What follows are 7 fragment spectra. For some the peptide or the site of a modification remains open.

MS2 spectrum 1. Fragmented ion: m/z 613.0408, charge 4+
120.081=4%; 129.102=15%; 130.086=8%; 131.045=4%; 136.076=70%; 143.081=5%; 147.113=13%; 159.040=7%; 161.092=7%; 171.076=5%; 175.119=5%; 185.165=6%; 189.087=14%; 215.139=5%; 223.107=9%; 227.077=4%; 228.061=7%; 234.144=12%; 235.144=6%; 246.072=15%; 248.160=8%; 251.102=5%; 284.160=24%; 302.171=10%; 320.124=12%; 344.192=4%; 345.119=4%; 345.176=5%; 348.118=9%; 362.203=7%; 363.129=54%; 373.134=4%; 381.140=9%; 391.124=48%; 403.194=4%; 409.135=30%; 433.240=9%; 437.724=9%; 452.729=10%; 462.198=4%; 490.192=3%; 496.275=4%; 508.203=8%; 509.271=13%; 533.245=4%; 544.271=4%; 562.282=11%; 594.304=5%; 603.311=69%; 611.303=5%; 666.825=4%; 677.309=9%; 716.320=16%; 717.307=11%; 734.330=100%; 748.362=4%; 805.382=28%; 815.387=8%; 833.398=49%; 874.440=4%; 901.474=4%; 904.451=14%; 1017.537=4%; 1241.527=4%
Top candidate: none found
Precursor neutral mass: 2448.134 Da

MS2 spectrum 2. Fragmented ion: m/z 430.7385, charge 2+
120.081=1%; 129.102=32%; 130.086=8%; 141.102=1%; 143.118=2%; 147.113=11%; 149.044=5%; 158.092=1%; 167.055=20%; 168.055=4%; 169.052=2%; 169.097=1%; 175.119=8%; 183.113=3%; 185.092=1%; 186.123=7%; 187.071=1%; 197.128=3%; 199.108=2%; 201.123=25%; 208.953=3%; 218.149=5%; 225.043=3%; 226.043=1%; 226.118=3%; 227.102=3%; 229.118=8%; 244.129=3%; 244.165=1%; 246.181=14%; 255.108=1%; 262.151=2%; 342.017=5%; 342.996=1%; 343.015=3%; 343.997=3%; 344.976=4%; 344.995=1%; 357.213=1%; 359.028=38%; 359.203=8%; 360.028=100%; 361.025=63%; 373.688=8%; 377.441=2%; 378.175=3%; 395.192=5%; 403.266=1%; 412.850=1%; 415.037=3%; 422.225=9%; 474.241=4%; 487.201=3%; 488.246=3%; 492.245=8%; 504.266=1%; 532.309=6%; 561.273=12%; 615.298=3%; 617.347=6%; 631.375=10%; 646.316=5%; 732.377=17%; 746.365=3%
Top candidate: KDLEEVK [confident]
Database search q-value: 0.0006
Precursor neutral mass: 859.462 Da
Annotated peaks: {"147.113": "y1", "246.181": "y2", "504.266": "y4", "617.347": "y5", "732.377": "y6", "244.129": "b2", "357.213": "b3", "615.298": "b5", "129.102": "y1-H2O", "130.086": "y1-NH3", "226.118": "b2-H2O", "227.102": "b2-NH3", "422.225": "p-NH3²⁺"}

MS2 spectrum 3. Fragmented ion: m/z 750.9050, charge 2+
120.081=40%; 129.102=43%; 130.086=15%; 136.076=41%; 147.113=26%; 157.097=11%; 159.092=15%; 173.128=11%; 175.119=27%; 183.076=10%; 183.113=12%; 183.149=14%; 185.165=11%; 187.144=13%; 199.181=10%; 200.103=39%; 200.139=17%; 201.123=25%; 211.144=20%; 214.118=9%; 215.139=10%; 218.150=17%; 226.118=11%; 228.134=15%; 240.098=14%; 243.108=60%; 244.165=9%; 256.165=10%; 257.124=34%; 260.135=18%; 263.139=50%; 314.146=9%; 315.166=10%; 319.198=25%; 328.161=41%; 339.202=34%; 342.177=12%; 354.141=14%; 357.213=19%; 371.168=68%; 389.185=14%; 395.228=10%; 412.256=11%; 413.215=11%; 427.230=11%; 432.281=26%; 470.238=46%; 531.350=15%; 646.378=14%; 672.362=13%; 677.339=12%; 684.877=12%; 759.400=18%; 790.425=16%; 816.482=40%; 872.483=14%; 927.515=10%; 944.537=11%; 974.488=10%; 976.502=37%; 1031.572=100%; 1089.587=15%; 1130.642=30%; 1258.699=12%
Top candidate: [Carbamyl]-AQQVSQGLDVLTAK [fairly confident]
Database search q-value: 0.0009
Taxon: Homo sapiens
Precursor neutral mass: 1499.795 Da
Annotated peaks: {"147.113": "y1", "218.150": "y2", "319.198": "y3", "432.281": "y4", "531.350": "y5", "646.378": "y6", "816.482": "y8", "944.537": "y9", "1031.572": "y10", "1130.642": "y11", "1258.699": "y12", "243.108": "b2", "371.168": "b3", "470.238": "b4", "129.102": "y1-H2O", "130.086": "y1-NH3", "200.139": "y2-H2O", "201.123": "y2-NH3", "927.515": "y9-NH3", "684.877": "y13-H2O²⁺", "354.141": "b3-NH3", "187.144": "internal-LT-CO", "215.139": "internal-LT", "228.134": "internal-QV", "257.124": "internal-QQ", "315.166": "internal-QVS"}

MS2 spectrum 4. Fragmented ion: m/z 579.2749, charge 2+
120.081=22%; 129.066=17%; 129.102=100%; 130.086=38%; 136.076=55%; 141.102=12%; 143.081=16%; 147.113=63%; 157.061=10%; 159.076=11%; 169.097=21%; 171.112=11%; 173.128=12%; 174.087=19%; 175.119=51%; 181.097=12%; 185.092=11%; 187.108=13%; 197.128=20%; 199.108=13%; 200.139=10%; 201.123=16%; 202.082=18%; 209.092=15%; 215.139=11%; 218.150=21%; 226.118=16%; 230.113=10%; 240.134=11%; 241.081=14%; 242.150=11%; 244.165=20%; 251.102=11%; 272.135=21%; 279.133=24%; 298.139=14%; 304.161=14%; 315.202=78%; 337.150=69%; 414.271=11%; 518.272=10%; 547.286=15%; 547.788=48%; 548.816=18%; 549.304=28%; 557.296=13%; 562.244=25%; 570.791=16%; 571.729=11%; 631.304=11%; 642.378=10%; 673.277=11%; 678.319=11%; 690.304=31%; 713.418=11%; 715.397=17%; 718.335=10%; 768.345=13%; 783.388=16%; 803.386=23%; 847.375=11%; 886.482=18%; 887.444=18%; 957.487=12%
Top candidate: EPQLQEEER [confident]
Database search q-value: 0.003
Taxon: Homo sapiens
Precursor neutral mass: 1156.535 Da
Annotated peaks: {"175.119": "y1", "304.161": "y2", "562.244": "y4", "690.304": "y5", "803.386": "y6", "673.277": "y5-NH3", "209.092": "b2-H2O", "337.150": "b3-H2O", "199.108": "a2"}

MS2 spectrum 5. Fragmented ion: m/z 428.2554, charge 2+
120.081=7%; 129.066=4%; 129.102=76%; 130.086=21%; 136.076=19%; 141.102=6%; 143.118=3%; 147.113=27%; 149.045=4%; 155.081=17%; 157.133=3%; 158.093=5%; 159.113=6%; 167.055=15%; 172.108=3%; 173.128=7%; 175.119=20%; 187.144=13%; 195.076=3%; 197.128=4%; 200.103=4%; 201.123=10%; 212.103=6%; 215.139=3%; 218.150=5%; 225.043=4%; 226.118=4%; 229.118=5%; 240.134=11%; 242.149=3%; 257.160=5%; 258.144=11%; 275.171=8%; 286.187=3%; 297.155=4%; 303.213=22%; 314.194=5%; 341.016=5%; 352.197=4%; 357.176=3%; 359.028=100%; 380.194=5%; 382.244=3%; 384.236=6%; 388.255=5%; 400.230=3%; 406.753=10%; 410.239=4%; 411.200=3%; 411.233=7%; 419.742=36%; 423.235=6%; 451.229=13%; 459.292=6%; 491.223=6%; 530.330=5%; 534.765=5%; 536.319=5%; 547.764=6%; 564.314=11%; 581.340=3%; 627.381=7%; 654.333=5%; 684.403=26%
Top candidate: [Carbamyl]-KGPAAIQK [fairly confident]
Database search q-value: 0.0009
Taxon: Homo sapiens
Precursor neutral mass: 854.496 Da
Annotated peaks: {"147.113": "y1", "275.171": "y2", "388.255": "y3", "459.292": "y4", "530.330": "y5", "627.381": "y6", "314.194": "y6²⁺", "684.403": "y7", "172.108": "b1", "581.340": "b6", "129.102": "y1-H2O", "130.086": "y1-NH3", "257.160": "y2-H2O", "258.144": "y2-NH3", "212.103": "b2-NH3", "380.194": "b4-NH3", "451.229": "b5-NH3", "226.118": "b5-NH3²⁺", "564.314": "b6-NH3", "419.742": "p-NH3²⁺", "240.134": "internal-PAA", "297.155": "internal-GPAA"}

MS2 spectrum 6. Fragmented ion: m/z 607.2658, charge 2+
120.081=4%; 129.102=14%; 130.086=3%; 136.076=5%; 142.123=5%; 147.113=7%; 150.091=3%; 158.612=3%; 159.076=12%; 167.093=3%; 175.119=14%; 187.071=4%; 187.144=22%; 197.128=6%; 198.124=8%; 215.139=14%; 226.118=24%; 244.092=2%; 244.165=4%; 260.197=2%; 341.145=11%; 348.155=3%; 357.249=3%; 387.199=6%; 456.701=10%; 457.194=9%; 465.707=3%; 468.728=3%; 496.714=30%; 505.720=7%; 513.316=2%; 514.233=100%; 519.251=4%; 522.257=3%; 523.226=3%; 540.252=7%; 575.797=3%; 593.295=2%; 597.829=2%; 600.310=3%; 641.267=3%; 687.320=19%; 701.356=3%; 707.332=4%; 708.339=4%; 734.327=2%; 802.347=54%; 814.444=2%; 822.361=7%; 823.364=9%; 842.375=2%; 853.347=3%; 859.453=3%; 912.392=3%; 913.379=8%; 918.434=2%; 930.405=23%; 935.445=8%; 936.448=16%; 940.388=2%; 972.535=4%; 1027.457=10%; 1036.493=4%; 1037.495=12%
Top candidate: DAPQDFH[Oxidation]PDR [leaning]
Precursor neutral mass: 1212.517 Da
Annotated peaks: {"175.119": "y1", "387.199": "y3", "540.252": "y4", "687.320": "y5", "802.347": "y6", "930.405": "y7", "465.707": "y7²⁺", "1027.457": "y8", "514.233": "y8²⁺", "187.071": "b2", "523.226": "y4-NH3", "912.392": "y7-H2O", "913.379": "y7-NH3", "456.701": "y7-H2O²⁺", "457.194": "y7-NH3²⁺", "505.720": "y8-NH3²⁺", "159.076": "a2", "198.124": "internal-PQ-CO", "226.118": "internal-PQ", "244.092": "internal-QD", "341.145": "internal-PQD", "641.267": "internal-PQDFH[Oxidation]", "120.081": "immonium F"}

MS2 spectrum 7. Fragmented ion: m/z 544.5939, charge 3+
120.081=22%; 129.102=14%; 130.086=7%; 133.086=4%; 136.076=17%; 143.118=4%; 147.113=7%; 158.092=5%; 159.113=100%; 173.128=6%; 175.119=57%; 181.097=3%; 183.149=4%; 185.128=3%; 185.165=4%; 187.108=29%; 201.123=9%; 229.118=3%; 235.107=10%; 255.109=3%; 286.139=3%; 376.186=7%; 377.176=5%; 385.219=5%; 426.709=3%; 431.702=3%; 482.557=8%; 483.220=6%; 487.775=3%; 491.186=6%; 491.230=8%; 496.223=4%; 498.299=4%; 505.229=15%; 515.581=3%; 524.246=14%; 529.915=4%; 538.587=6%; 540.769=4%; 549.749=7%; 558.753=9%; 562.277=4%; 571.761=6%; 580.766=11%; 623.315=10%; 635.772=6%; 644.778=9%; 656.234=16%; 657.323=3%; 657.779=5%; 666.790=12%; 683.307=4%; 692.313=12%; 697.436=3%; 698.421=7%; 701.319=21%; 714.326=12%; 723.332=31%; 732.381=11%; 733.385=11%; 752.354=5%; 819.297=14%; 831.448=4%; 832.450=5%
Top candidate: SVLGDVGITEVFSDR and a potassium ion in place of a proton (+37.956 Da), position not fixed by the fragments [fairly confident]
Taxon: Bos taurus
Precursor neutral mass: 1630.760 Da
Annotated peaks: {"175.119": "y1", "377.176": "y3", "524.246": "y4", "623.315": "y5", "580.766": "y10²⁺", "666.790": "y12²⁺", "723.332": "y13²⁺", "482.557": "y13³⁺", "515.581": "y14³⁺", "187.108": "b2", "158.092": "y1-NH3", "571.761": "y10-H2O²⁺", "657.779": "y12-H2O²⁺", "714.326": "y13-H2O²⁺", "159.113": "a2", "538.587": "p-H2O³⁺", "235.107": "internal-FS", "286.139": "internal-LGD", "120.081": "immonium F"}

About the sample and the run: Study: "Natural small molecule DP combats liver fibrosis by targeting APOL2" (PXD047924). Material from Homo sapiens was analysed. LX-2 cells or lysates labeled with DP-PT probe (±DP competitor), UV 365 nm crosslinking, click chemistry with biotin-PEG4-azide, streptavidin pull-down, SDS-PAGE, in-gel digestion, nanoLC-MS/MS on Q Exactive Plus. Experimental condition: strain: LX-2; material: hepatic stellate cell lysate (in vitro labeling); comparison: 10 µM DP-PT probe versus 10 µM DP-PT probe plus 50 µM DP. The proteins were cleaved with trypsin. Which fragmentation method? HCD.